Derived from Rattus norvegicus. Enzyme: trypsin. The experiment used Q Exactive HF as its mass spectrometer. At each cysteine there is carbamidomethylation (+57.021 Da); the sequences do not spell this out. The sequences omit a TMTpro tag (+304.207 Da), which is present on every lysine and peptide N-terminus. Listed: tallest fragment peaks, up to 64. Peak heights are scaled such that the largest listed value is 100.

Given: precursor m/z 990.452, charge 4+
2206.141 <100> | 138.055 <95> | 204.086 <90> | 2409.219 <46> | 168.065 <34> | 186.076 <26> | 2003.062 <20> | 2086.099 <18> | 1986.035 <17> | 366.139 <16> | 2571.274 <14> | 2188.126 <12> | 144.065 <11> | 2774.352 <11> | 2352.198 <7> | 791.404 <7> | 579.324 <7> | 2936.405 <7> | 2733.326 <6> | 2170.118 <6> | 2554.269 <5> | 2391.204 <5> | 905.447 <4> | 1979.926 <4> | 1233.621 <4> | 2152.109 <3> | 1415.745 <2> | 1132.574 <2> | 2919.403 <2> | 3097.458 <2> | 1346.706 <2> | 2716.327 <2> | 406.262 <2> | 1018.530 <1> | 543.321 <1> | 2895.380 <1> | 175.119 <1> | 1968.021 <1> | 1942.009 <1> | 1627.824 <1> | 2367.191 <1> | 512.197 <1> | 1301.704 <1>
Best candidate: THNLTNLNPDLQYR with an N-glycan of about 1956 Da, composition not settled [0.90]
Neutral mass: 3957.779 Da
Interpreted peaks:
  138.055 ox HexNAc fragment
  144.065 ox HexNAc fragment
  168.065 ox HexNAc-2H2O
  175.119 y1
  186.076 ox HexNAc-H2O
  204.086 ox HexNAc
  366.139 ox HexHexNAc
  406.262 b1
  512.197 ox HexHexNAcFuc
  543.321 b2
  579.324 y4
  791.404 y6
  905.447 y7
  1018.530 y8
  1132.574 y9
  1233.621 y10
  1346.706 y11
  2003.062 Y0
  2206.141 Y1
  2352.198 Y1+Fuc
  2409.219 Y2
  2571.274 Y3
  2733.326 Y4
  2895.380 Y5